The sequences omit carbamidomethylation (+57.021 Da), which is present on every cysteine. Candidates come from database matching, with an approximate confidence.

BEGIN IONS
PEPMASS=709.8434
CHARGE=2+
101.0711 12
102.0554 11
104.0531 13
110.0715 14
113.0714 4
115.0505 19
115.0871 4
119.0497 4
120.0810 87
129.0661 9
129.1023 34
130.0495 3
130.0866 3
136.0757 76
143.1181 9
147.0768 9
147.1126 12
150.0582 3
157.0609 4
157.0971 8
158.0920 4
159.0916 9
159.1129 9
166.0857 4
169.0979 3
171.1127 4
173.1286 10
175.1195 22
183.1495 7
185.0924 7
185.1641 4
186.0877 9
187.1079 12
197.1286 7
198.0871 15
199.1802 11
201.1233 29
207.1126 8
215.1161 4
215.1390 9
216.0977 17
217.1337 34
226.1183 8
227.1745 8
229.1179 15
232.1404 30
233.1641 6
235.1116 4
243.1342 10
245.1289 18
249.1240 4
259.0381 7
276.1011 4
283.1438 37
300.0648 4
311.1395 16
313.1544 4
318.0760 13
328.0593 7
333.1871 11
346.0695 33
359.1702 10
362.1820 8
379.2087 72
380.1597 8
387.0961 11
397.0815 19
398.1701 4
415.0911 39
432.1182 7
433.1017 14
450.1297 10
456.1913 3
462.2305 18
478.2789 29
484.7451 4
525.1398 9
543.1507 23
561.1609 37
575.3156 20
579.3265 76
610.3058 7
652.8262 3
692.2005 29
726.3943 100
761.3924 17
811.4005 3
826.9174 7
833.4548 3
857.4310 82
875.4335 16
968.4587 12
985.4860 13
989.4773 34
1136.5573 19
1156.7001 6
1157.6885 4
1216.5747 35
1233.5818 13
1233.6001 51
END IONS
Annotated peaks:
ion	m/z
y1 +R	175.1195
y3 +SA	333.1871
y4 +E	462.2305
y5 +L	575.3156
y6 +W	761.3924
y7 +N	875.4335
y8 +N	989.4773
y9 +F	1136.5573
y10 +P	1233.6001
y11++ +A	652.8262
b1 +[+43.0058]-A	115.0505
b2 +A	186.0877
b3 +P	283.1438
y7-H2O	857.4310
y10-NH3	1216.5747
a2	158.0920
int. PFN	359.1702
imm(E)	102.0554
imm(F)	120.0810
imm(W)	159.0916
First choice: [+43.0058]-AAPFNNWLESAR, strong, 90%
Formula: C63H91N19O19 | Calculated monoisotopic mass: 1417.6739 Da | Share of listed intensity explained: 31% | Bonds covered: 10 of 11 | Residues whose order the peaks leave open: S10-A11

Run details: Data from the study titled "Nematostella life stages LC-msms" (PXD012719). Biological source: Nematostella vectensis. Digestion of the proteins employed trypsin. The mass spectrometer was Q Exactive. Fragment peaks have been charge-reduced to 1+ wherever their charge could be determined.